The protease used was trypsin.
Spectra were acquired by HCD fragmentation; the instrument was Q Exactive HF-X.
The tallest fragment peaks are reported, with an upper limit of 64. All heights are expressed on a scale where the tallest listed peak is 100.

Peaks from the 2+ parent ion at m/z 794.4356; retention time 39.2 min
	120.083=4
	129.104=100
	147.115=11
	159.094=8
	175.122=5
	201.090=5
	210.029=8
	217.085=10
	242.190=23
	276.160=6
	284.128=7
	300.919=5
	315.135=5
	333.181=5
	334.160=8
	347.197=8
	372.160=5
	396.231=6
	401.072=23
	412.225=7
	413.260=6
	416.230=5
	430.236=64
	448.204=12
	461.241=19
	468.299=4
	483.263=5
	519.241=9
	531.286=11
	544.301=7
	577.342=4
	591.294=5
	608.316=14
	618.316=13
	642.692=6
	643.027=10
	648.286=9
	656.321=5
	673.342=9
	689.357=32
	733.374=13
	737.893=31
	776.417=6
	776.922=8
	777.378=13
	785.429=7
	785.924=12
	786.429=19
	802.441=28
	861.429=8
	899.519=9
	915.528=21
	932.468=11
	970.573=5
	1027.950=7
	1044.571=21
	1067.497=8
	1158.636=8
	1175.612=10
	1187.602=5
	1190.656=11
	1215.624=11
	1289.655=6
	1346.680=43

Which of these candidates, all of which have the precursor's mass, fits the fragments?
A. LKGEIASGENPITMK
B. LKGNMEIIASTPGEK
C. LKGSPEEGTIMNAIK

B. Counting the matched b and y ions gives 5 for A, 20 for B and 5 for C.

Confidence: secure, 99%
Fragment ions: 129.104 y1-18, 430.236 y4, 1346.680 y13, 689.357 y7, 737.893 y14(2+), 802.441 y8, 242.190 b2, 1044.571 y10, 915.528 y9, 786.429 b7, 618.316 y6, 785.924 parent-17(2+), 147.115 y1, 531.286 y5, 1175.612 y11, 673.342 b6, 899.519 b8, 1158.636 b11, 785.429 parent-18(2+), 284.128 int PGE, 544.301 b5, 412.225 y4-18, 396.231 b4-17, 276.160 y2, 1289.655 y12, 413.260 b4, 656.321 b6-17, 333.181 y3